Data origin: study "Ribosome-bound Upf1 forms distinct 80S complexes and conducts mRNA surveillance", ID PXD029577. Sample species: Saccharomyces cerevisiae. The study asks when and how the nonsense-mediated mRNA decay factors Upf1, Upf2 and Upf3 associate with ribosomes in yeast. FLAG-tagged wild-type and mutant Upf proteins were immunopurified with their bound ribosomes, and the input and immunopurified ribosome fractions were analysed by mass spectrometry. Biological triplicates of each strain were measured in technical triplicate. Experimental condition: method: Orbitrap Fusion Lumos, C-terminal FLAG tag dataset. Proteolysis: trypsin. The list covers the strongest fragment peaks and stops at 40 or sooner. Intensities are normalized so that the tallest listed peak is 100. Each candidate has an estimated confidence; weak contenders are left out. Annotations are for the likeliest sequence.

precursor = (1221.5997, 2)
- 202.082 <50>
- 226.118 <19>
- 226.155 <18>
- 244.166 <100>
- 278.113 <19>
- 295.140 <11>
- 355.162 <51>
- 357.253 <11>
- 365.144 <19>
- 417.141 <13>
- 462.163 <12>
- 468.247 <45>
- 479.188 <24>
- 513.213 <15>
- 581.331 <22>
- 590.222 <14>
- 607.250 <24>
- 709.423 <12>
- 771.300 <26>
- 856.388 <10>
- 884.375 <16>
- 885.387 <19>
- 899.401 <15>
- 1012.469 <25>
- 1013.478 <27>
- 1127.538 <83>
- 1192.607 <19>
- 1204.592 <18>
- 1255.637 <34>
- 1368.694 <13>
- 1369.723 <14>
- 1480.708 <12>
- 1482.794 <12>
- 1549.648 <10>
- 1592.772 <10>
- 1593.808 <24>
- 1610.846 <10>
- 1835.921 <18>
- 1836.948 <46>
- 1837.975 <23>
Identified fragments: y2 +PK 244.166 | y3 +L 357.253 | y9 1127.538 | y10 +K 1255.637 | y11 +I 1368.694 | y13 +EL 1610.846 | y15 +PQ 1835.921 | b2 +SN 202.082 | b3 +Y 365.144 | b4 +N 479.188 | b5 +Q 607.250 | y2-H2O 226.155 | y7-NH3 899.401 | y8-H2O 1012.469 | y13-NH3 1593.808 | b4-NH3 462.163 | b5-NH3 590.222 | int QP 226.118 | int NY 278.113 | int PQE 355.162 | int PQEL 468.247 | int PNWD 513.213 | int PQELI 581.331 | int PQELIK 709.423 | y8-H2O M+1 1013.478
Peptide matches: {"SNYNQPQELIKPNWDEELPK": 0.99}
Modifications: none; Precursor error: -0.6 ppm; Protein's organism: Saccharomyces cerevisiae; Precursor neutral mass: 2441.185 Da